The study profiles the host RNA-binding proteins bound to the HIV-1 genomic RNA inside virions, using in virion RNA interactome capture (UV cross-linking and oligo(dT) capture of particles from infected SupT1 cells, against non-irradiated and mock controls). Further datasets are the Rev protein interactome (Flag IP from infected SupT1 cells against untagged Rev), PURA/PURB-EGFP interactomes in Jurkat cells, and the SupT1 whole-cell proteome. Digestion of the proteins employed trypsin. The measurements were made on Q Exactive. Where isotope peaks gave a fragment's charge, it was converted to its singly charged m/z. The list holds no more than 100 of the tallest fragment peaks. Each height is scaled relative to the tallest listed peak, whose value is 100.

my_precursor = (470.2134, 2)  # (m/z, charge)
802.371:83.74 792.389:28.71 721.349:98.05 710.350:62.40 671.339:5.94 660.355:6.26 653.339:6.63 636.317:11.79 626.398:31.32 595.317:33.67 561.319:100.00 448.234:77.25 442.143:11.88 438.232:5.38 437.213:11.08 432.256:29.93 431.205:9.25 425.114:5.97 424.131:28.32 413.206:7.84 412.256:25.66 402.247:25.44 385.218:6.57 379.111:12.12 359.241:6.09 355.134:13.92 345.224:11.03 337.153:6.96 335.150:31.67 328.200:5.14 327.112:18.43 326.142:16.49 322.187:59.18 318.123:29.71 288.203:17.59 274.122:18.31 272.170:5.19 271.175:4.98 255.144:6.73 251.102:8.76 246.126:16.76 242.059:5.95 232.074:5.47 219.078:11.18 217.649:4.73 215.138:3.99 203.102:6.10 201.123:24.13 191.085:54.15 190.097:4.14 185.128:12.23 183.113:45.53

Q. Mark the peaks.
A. 191.085 (a2); 219.078 (b2); 318.123 (y2-NH3); 335.150 (y2); 379.111 (b3); 431.205 (y3-NH3); 448.234 (y3); 561.319 (y4); 721.349 (y5); 792.389 (y6)

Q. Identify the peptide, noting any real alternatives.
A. M(+15.99)AC(+57.02)LLC(+57.02)R
Chance of being right: 0.99

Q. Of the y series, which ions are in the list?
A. y2, y3, y4, y5 and y6.

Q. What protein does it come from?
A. RNA-binding protein 5 (RBM5, P52756), residues 647 to 653.

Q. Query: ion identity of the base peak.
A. The annotation at m/z 561.319 is y4, which stands for the last 4 residues (LLCR), charge 1+.

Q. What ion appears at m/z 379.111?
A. Identity of m/z 379.111: b3 - the first 3 residues (MAC), charge 1+.